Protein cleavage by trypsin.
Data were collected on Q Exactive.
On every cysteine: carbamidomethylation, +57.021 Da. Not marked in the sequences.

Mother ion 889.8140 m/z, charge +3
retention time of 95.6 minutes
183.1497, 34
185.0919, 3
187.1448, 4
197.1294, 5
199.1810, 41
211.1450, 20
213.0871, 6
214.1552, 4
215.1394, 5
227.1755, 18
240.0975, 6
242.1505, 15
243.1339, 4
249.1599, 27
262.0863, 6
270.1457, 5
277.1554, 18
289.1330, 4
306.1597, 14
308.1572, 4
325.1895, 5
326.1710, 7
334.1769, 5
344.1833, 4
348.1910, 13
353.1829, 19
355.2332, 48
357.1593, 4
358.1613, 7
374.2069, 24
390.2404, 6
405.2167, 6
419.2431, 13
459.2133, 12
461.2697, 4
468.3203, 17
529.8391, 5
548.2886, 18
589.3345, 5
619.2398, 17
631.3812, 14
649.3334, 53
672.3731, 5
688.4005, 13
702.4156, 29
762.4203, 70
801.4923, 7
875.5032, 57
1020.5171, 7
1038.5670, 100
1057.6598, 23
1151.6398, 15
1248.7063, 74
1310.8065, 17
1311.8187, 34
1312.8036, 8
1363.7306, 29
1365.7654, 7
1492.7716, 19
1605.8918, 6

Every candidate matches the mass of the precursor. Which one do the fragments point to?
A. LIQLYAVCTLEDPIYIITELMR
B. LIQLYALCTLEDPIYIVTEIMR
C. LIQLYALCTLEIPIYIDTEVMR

A, peptide LIQLYAVCTLEDPIYIITELMR. Looking at matched b and y ions, we get 17 for A, 9 for B and 6 for C.

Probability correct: 99%
Peak labels: 183.15 is PI-CO internal, 185.09 is DP-CO internal, 187.14 is TL-CO internal, 197.13 is TL-H2O internal, 199.18 is a2, 211.15 is PI internal, 213.09 is DP internal, 214.16 is IQ-CO internal, 215.14 is TL internal, 227.18 is b2, 242.15 is IQ internal, 243.13 is LE internal, 249.16 is LY-CO internal, 262.09 is CT internal, 277.16 is LY internal, 289.13 is y2-NH3, 306.16 is y2, 326.17 is DPI internal, 334.18 is YAV internal, 344.18 is TLE internal, 348.19 is LYA internal, 355.23 is b3, 358.16 is LED internal, 374.21 is PIY internal, 390.24 is IYI internal, 405.22 is QLY internal, 419.24 is y3, 468.32 is b4, 548.29 is y4, 631.38 is b5, 649.33 is y5, 702.42 is b6, 762.42 is y6, 801.49 is b7, 875.50 is y7, 1038.57 is y8, 1151.64 is y9, 1248.71 is y10, 1363.73 is y11, 1492.77 is y12